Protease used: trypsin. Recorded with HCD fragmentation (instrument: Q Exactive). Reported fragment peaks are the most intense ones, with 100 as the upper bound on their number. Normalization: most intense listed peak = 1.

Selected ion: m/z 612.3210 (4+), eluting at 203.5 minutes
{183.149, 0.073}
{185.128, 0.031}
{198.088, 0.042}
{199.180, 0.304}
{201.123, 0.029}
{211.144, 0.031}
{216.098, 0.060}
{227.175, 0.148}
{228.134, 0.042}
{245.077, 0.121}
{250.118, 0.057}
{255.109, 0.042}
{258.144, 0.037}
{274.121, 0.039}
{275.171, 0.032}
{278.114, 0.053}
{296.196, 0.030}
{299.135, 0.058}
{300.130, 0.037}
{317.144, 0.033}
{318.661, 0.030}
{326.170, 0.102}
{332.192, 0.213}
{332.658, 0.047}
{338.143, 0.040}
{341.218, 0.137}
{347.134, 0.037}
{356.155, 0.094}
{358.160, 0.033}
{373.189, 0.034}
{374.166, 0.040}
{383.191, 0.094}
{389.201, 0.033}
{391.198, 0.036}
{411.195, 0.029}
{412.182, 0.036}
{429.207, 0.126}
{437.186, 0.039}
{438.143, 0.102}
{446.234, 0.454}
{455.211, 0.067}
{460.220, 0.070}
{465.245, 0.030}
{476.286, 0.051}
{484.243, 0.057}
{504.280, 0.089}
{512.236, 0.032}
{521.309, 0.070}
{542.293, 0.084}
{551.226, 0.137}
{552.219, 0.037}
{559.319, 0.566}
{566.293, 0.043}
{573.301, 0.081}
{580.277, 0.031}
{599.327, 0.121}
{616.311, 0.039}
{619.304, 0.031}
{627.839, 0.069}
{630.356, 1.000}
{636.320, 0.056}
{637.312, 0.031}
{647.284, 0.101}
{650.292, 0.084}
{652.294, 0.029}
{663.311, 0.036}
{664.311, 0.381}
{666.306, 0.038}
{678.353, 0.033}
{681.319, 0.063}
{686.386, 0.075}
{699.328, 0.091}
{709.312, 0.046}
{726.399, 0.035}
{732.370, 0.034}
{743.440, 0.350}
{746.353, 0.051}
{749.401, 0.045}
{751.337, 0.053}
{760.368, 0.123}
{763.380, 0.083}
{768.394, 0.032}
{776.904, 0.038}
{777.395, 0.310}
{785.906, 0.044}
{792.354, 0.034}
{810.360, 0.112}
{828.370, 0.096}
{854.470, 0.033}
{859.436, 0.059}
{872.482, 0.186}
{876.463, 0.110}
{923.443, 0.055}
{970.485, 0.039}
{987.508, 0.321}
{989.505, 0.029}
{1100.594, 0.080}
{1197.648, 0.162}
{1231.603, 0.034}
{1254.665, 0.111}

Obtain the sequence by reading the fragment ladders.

Taking the precursor at m/z 612.3210 with its charge of 4+, we get a neutral mass of 2445.255 Da.

y-ion series, C-terminus onward, starting at 19.018 (water plus a proton):
y2 275.171: +256.153 = a gap, perhaps K + Q
y3 332.192: +57.021 = G
y4 446.234: +114.042 = N
y5 559.319: +113.085 = L/I
y6 630.356: +71.037 = A
y7 743.440: +113.084 = L/I
y8 872.482: +129.042 = E
y9 987.508: +115.026 = D
y10 1100.594: +113.086 = L/I
y11 1197.648: +97.054 = P
y12 1254.665: +57.017 = G
Step from the last y ion to MH+: 1191.60 = an unread stretch

Stepping through the b ions from the N-terminus, beginning from a proton (1.007):
b2 227.175: +226.168 = perhaps L/I + L/I
b3 341.218: +114.043 = N
b4 504.280: +163.062 = Y
b5 664.311: +160.031 = C(+57.02)
b6 777.395: +113.084 = L/I
b7 876.463: +99.068 = V

Given the precursor mass, the b ion at 876.463 and the y ion at 1254.665 break bonds that are 316.14 apart: a gap, perhaps C(+57.02) + R

Sequence with mass gaps: {226.168}NYC[Carbamidomethyl]LV{316.14}GPLDELALNG{256.153}. L = Leu or Ile.

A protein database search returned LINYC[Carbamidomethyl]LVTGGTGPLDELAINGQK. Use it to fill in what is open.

LI accounts for the 226.168 gap (calc. 226.168).
TGGT accounts for the 316.14 gap (calc. 316.138).
QK accounts for the 256.153 gap (calc. 256.154).
Its calculated mass is 2445.257 Da, and the precursor gives 2445.255.

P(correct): 99%
Matched peaks: int. PL-CO (183.15); int. LA (185.13); int. TGG-H2O (198.09); a(2) (199.18); int. VT (201.12); int. PL (211.14); int. TGG (216.10); b(2) (227.18); int. IN (228.13); int. DE (245.08); int. NY-CO (250.12); y(2)-NH3 (258.14); int. C[Carbamidomethyl]L (274.12); y(2) (275.17); int. NY (278.11); int. NGQ (300.13); int. TGGT (317.14); int. PLD (326.17); y(3) (332.19); b(3) (341.22); int. LDE (358.16); int. C[Carbamidomethyl]LV (373.19); int. GPLD (383.19); int. INY (391.20); y(4)-NH3 (429.21); int. YC[Carbamidomethyl]L (437.19); int. NYC[Carbamidomethyl] (438.14); y(4) (446.23); int. PLDE (455.21); a(4) (476.29); b(4) (504.28); y(5)-NH3 (542.29); int. INYC[Carbamidomethyl] (551.23); y(5) (559.32); y(11)(2+) (599.33); y(12)(2+) (627.84); y(6) (630.36); a(5) (636.32); b(5)-NH3 (647.28); b(5) (664.31); y(7) (743.44); a(6) (749.40); b(6)-NH3 (760.37); y(16)-H2O(2+) (776.90); b(6) (777.40); y(16)(2+) (785.91); y(8)-H2O (854.47); b(7)-NH3 (859.44); y(8) (872.48); b(7) (876.46); y(9)-NH3 (970.49); y(9) (987.51); y(10) (1100.59); y(11) (1197.65); b(12)-H2O (1231.60); y(12) (1254.67)